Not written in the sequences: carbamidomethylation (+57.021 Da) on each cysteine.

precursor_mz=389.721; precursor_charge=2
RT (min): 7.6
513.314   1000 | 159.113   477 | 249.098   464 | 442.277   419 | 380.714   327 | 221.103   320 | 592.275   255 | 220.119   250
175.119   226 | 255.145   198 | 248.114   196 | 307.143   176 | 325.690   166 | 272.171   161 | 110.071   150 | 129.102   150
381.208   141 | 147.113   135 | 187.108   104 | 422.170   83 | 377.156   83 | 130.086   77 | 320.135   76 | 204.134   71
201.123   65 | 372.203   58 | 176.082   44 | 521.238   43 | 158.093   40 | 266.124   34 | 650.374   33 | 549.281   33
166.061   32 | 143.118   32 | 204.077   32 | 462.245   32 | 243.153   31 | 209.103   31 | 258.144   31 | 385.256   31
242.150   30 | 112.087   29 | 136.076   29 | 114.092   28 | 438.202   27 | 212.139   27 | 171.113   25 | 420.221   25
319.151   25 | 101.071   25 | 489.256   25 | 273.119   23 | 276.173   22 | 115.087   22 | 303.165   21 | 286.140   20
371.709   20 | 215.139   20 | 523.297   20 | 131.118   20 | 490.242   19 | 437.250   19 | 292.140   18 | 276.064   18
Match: QHAGLPR, 99%
Modifications: none
Calculated monoisotopic mass: 777.4246 Da
Bond coverage: 6 of 6
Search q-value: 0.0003
Observed mass: 777.427 Da
Stretches of unproven order: none
Marked peaks:
- y1, 175.119
- y2, 272.171
- y3, 385.256
- y4, 442.277
- y5, 513.314
- y6, 650.374
- y6^2, 325.690
- b2, 266.124
- y1-NH3, 158.093
- y2-NH3, 255.145
- b2-H2O, 248.114
- b2-NH3, 249.098
- b3-H2O, 319.151
- b3-NH3, 320.135
- b4-NH3, 377.156
- b5-H2O, 489.256
- b5-NH3, 490.242
- a1, 101.071
- precursor-H2O^2, 380.714
- precursor-NH3^2, 381.208
- internal-GL-CO, 143.118
- internal-GL, 171.113
- internal-HA, 209.103
- internal-AGL, 242.150
- H immonium, 110.071
- R-NH3 immonium, 112.087

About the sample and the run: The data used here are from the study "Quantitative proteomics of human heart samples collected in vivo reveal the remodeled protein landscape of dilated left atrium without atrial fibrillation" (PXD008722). Derived from Homo sapiens. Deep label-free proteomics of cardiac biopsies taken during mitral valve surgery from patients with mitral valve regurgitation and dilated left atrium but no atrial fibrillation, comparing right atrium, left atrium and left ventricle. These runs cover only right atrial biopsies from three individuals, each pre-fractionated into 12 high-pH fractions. The sample: material: right atrium biopsy; clinical group: mitral valve regurgitation; fraction: 6. The peptides result from digestion with trypsin. Recorded with HCD fragmentation (instrument: Q Exactive).